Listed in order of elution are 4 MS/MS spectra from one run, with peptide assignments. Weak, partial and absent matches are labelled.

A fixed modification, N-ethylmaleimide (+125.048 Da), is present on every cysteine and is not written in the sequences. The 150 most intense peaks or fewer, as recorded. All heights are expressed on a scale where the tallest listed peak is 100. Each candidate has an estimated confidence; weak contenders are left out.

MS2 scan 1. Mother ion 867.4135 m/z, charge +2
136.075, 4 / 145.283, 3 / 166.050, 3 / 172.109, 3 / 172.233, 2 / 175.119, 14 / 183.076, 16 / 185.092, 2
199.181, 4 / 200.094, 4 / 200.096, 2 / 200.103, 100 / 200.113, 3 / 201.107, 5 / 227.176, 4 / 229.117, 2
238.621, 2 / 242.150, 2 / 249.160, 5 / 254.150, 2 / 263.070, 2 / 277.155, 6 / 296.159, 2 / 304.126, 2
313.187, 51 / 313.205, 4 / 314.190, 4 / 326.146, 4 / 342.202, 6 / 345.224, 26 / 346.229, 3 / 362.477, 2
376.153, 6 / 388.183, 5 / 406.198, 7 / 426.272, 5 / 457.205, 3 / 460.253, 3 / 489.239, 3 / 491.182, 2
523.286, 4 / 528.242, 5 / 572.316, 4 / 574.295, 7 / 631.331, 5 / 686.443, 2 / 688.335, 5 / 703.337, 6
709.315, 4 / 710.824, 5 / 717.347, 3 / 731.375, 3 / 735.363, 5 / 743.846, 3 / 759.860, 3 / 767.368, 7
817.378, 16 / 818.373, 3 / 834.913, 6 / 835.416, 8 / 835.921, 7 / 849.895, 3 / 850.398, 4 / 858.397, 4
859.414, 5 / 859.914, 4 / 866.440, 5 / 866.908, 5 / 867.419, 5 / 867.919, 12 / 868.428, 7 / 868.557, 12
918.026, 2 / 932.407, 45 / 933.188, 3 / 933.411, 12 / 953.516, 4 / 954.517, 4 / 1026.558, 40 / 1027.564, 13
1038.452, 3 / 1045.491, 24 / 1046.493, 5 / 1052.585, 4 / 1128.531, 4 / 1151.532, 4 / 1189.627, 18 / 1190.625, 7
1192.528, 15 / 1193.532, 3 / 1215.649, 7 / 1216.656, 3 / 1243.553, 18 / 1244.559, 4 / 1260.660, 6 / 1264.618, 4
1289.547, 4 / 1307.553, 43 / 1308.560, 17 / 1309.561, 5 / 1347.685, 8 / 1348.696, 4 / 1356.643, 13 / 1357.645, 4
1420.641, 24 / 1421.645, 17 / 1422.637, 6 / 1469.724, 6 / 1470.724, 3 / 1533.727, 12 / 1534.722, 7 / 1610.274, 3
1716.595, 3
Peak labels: 175.119 y1 +R, 345.224 y3 +GI, 460.253 y4 +D, 574.295 y5 +N, 703.337 y6 +E, 817.378 y7 +N, 932.407 y8 +D, 1045.491 y9 +I, 1192.528 y10 +M[Oxidation], 1307.553 y11 +D, 1420.641 y12 +L, 710.824 y12^2, 1533.727 y13 +I, 767.368 y13^2, 200.103 b2 +AQ, 313.187 b3 +I, 426.272 b4 +L, 688.335 b6 +DM[Oxidation], 1128.531 y10-CH4SO, 1243.553 y11-CH4SO, 1289.547 y11-H2O, 1356.643 y12-CH4SO, 1469.724 y13-CH4SO, 735.363 y13-CH4SO^2, 183.076 b2-NH3, 296.159 b3-NH3, 523.286 b5-H2O, 172.109 a2, 834.913 precursor-CH4SO^2, 858.397 precursor-NH3^2, 866.908 precursor^2, 199.181 int IL-CO, 227.176 int IL, 229.117 int LD, 242.150 int QI, 263.070 int DM[Oxidation], 342.202 int ILD, 376.153 int LDM[Oxidation], 489.239 int ILDM[Oxidation], 491.182 int DM[Oxidation]ID, 201.107 b2 isotope, 314.190 b3 isotope, 346.229 y3 isotope, 835.416 precursor-CH4SO^2 isotope, 835.921 precursor-CH4SO^2 2nd isotope, 933.411 y8 isotope, 1046.493 y9 isotope, 1193.532 y10 isotope, 1244.559 y11-CH4SO isotope, 1308.560 y11 isotope, 1309.561 y11 2nd isotope, 1357.645 y12-CH4SO isotope, 1421.645 y12 isotope, 1422.637 y12 2nd isotope, 1470.724 y13-CH4SO isotope, 1534.722 y13 isotope
Proposed peptides:
1. AQILDM[Oxidation]IDNENDGIR with an M+1 precursor	high, 99%

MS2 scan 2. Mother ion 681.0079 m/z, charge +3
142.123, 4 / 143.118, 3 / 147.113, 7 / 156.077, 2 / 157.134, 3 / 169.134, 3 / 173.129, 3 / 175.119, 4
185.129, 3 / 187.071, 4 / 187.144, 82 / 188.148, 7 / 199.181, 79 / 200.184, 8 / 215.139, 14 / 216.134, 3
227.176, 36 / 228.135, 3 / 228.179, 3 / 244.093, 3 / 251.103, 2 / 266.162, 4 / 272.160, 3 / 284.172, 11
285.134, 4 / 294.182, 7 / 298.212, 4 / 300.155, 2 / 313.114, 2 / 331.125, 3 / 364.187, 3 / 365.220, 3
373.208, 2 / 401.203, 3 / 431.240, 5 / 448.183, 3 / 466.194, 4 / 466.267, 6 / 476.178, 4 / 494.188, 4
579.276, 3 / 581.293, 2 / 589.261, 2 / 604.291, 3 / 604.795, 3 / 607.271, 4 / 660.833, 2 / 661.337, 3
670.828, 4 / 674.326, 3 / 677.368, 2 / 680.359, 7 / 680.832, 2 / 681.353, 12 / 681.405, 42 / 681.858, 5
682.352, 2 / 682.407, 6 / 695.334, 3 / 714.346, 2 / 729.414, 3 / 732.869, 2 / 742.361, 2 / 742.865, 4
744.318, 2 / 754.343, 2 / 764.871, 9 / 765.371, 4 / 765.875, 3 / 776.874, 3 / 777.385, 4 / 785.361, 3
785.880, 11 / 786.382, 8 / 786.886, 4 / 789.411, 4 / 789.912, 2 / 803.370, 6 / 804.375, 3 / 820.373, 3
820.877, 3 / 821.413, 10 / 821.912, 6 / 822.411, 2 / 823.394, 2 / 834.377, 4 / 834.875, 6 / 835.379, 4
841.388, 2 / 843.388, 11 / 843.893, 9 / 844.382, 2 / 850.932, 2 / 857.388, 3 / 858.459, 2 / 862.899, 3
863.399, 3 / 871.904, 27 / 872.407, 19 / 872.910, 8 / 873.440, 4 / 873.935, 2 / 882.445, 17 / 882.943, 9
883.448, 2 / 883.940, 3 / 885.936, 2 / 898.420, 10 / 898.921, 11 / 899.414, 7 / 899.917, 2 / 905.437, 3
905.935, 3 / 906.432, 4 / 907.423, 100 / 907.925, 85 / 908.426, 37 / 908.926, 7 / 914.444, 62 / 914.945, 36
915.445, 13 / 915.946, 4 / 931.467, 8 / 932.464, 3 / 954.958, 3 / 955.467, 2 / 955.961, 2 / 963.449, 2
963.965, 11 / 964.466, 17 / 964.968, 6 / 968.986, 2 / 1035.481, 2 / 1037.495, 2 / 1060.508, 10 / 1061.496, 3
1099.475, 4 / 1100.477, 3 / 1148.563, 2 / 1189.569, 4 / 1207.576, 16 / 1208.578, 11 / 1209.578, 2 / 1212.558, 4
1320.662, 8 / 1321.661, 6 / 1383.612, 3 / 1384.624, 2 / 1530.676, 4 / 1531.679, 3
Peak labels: 147.113 y1 +K, 284.172 y2 +H, 431.240 y3 +F, 674.326 y5 +NE, 803.370 y6 +E, 931.467 y7 +K, 1060.508 y8 +E, 1207.576 y9 +F, 604.291 y9^2, 1320.662 y10 +L, 660.833 y10^2, 742.361 y11^2 +Y, 785.880 y12^2 +S, 843.388 y13^2 +D, 871.904 y14^2 +G, 907.423 y15^2 +A, 963.965 y16^2 +L, 227.176 b2 +LL, 298.212 b3 +A, 266.162 y2-H2O, 785.361 y6-H2O, 914.444 y7-NH3, 1189.569 y9-H2O, 776.874 y12-H2O^2, 834.875 y13-NH3^2, 862.899 y14-H2O^2, 898.420 y15-H2O^2, 954.958 y16-H2O^2, 199.181 a2, 157.134 int LA-CO, 185.129 int LA, 244.093 int EN, 251.103 int SY, 285.134 int FH, 331.125 int AGDS, 364.187 int SYL, 200.184 a2 isotope, 228.179 b2 isotope, 604.795 y9^2 isotope, 661.337 y10^2 isotope, 742.865 y11^2 isotope, 786.382 y12^2 isotope, 786.886 y12^2 2nd isotope, 804.375 y6 isotope, 835.379 y13-NH3^2 isotope, 843.893 y13^2 isotope, 863.399 y14-H2O^2 isotope, 872.407 y14^2 isotope, 872.910 y14^2 2nd isotope, 898.921 y15-H2O^2 isotope, 907.925 y15^2 isotope, 908.426 y15^2 2nd isotope, 908.926 y15^2 3rd isotope, 915.445 y7-NH3 isotope, 932.464 y7 isotope, 955.467 y16-H2O^2 isotope, 955.961 y16-H2O^2 2nd isotope, 964.466 y16^2 isotope, 964.968 y16^2 2nd isotope, 1208.578 y9 isotope, 1209.578 y9 2nd isotope, 1321.661 y10 isotope
Proposed peptides:
1. LLAGDSYLFEKENEFHK with an M+1 precursor	high, 99%

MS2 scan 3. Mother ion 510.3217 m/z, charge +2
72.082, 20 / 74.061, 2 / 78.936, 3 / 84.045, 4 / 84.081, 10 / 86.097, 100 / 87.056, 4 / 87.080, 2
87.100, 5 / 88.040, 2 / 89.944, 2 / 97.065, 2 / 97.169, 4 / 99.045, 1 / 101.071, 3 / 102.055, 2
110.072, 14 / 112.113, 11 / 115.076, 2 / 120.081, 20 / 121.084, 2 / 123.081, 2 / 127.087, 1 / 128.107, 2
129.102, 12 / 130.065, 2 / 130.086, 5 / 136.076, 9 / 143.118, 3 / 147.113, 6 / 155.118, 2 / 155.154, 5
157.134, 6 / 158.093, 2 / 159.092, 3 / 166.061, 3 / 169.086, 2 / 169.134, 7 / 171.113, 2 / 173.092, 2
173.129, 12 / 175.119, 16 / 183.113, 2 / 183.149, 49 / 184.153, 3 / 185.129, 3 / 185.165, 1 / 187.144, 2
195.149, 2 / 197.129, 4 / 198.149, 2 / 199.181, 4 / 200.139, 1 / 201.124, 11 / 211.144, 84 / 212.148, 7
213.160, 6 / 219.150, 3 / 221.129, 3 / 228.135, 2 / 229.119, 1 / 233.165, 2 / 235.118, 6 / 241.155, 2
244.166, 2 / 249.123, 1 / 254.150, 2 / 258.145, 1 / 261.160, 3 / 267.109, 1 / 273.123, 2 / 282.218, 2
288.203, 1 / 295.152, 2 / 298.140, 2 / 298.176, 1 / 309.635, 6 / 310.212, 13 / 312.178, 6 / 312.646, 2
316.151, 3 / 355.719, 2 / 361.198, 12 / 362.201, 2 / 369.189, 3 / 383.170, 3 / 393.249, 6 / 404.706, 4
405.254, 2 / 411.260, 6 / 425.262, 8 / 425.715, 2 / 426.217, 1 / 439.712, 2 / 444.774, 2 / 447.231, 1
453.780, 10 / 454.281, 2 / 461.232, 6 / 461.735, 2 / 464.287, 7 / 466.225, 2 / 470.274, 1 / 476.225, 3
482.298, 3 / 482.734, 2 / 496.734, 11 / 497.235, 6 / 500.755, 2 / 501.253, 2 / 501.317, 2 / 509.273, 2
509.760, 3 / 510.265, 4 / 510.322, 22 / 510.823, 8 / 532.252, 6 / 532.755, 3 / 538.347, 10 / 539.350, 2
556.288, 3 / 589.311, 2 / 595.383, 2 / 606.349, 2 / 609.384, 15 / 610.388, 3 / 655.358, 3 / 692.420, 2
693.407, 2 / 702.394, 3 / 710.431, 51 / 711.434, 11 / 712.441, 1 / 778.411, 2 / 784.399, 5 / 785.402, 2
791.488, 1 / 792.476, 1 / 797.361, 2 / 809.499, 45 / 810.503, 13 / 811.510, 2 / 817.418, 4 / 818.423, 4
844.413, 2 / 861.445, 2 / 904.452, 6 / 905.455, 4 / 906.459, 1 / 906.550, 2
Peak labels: 175.119 y1 +R, 312.178 y2 +H, 425.262 y3 +L, 538.347 y4 +L, 609.384 y5 +A, 710.431 y6 +T, 355.719 y6^2, 809.499 y7 +V, 405.254 y7^2, 211.144 b2 +[Delta:H(2)C(2)]-LA, 310.212 b3 +V, 411.260 b4 +T, 482.298 b5 +A, 595.383 b6 +L, 158.093 y1-NH3, 295.152 y2-NH3, 261.160 y4-NH3^2, 692.420 y6-H2O, 693.407 y6-NH3, 791.488 y7-H2O, 792.476 y7-NH3, 393.249 b4-H2O, 464.287 b5-H2O, 112.113 a1, 183.149 a2, 282.218 a3, 501.317 precursor-H2O^2, 510.322 precursor^2, 143.118 int AV-CO, 157.134 int AL-CO, 171.113 int AV, 173.092 int TA, 173.129 int VT-CO, 183.113 int VT-H2O, 185.129 int AL, 201.124 int VT, 72.082 immonium V, 74.061 immonium T, 86.097 immonium L/I, 110.072 immonium H, 87.100 immonium L/I isotope, 184.153 a2 isotope, 212.148 b2 isotope, 510.823 precursor^2 isotope, 539.350 y4 isotope, 610.388 y5 isotope, 711.434 y6 isotope, 712.441 y6 2nd isotope, 810.503 y7 isotope, 811.510 y7 2nd isotope
Proposed peptides:
1. [Delta:H(2)C(2)]-LAVTALLHR	medium, 70%

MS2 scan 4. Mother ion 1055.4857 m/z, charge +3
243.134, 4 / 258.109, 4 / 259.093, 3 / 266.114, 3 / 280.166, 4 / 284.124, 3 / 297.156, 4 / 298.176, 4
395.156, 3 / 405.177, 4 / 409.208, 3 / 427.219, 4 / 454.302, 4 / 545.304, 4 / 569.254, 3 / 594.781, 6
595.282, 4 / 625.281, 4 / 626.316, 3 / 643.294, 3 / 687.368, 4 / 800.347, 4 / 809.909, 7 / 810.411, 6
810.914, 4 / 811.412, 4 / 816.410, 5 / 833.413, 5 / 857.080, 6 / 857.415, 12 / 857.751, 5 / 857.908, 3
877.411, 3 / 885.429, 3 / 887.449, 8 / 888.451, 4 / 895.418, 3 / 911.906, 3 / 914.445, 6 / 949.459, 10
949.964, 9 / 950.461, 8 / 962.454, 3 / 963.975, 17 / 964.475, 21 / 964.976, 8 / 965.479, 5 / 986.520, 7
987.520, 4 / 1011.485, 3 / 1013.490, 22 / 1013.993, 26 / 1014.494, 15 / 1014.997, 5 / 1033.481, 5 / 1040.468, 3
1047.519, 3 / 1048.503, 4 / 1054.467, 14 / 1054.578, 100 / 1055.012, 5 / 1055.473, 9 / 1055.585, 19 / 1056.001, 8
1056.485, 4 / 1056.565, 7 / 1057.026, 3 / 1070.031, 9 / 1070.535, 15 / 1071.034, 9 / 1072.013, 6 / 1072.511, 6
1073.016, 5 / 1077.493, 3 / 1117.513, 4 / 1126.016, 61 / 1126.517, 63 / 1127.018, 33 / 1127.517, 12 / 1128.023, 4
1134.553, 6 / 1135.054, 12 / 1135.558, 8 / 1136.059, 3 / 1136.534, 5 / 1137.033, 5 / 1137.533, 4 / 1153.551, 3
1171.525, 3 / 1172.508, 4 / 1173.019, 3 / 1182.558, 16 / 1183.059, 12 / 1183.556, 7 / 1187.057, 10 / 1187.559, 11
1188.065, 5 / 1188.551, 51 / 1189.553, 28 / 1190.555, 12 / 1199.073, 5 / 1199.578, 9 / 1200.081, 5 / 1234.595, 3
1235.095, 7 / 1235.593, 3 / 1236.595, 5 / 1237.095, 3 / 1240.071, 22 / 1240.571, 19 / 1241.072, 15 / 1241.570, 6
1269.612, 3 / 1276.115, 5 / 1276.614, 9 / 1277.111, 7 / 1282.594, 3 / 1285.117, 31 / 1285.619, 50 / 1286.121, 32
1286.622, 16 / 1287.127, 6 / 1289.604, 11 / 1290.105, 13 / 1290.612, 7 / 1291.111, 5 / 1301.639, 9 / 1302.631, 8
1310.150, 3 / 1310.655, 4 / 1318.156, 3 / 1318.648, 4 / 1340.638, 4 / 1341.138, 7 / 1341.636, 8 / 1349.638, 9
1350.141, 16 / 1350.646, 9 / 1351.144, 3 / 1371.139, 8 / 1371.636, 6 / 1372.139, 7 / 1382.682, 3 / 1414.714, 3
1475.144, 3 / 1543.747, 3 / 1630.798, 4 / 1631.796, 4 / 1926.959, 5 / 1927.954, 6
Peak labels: 545.304 y4, 1188.551 y10, 594.781 y10^2, 1077.493 y20^2, 1126.016 y21^2 +P, 1182.558 y22^2 +L, 1240.071 y23^2 +D, 1289.604 y24^2 +V, 1371.139 y25^2 +Y, 800.347 b7, 1171.525 y10-NH3, 1040.468 y19-NH3^2, 258.109 b3-H2O, 405.177 b4-H2O, 895.418 b8-H2O, 595.282 y10^2 isotope, 1126.517 y21^2 isotope, 1127.018 y21^2 2nd isotope, 1127.517 y21^2 3rd isotope, 1183.059 y22^2 isotope, 1183.556 y22^2 2nd isotope, 1189.553 y10 isotope, 1190.555 y10 2nd isotope, 1240.571 y23^2 isotope, 1241.072 y23^2 2nd isotope, 1241.570 y23^2 3rd isotope, 1290.105 y24^2 isotope, 1290.612 y24^2 2nd isotope, 1291.111 y24^2 3rd isotope, 1371.636 y25^2 isotope, 1372.139 y25^2 2nd isotope
Proposed peptides:
1. SSTFYVDLPGFQGTATSTDAGRDEDELQR with an M+1 precursor	fairly high, 90%

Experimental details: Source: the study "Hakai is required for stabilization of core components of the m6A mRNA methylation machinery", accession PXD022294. The origin of the sample is Drosophila melanogaster. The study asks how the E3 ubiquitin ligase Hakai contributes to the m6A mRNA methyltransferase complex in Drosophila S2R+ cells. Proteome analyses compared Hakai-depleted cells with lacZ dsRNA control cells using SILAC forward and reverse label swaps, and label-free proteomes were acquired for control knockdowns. Recorded for this sample: strain: S2R+; material: cells; genotype: control knockdown (lacZ dsRNA). The sample was digested using trypsin. Spectra were acquired by HCD fragmentation; the instrument was Q Exactive Plus.